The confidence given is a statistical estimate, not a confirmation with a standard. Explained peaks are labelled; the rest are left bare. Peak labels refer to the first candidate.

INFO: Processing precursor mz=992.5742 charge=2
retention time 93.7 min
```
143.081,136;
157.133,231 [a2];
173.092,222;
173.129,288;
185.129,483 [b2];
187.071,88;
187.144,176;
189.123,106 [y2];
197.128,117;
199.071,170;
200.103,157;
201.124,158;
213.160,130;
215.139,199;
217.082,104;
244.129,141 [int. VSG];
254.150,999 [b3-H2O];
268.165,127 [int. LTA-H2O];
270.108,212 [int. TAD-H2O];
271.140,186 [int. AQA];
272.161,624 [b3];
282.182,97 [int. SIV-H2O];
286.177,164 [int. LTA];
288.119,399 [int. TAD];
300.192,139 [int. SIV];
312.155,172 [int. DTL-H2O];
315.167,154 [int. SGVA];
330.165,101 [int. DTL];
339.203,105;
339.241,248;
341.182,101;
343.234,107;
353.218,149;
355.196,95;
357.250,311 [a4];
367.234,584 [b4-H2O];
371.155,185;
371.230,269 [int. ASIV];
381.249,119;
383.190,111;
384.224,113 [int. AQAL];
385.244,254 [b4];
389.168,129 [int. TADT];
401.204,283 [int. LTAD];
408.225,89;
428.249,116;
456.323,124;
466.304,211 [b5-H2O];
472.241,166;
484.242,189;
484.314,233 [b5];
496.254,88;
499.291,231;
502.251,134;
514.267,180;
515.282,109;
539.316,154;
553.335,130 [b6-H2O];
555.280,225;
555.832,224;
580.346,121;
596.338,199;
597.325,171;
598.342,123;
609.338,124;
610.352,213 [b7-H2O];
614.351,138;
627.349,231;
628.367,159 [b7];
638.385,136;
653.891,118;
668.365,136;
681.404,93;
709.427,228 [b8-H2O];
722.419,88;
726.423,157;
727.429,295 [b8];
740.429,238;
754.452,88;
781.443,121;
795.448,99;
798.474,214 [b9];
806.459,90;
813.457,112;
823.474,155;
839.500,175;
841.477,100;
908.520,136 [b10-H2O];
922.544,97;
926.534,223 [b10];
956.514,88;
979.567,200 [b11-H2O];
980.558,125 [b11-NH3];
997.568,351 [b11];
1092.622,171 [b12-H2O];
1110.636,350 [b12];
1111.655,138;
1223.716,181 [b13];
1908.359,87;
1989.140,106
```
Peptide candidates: {"LASIVSGVAQALLTADTLAAV": 0.99}
PTMs: none | Calculated monoisotopic mass: 1983.1252 Da | Precursor mass error: +4.4 ppm | Share of listed intensity explained: 53% | Backbone bonds with an ion: 12 of 20 | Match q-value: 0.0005

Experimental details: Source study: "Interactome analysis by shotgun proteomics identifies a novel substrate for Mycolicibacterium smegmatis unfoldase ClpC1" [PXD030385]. Sampled organism(s): Mycolicibacterium smegmatis MC2 155. Sample details: strain: MC2155; treatment: anti-FLAG co-immunoprecipitation. Protein cleavage by trypsin. Instrument of acquisition: Q Exactive.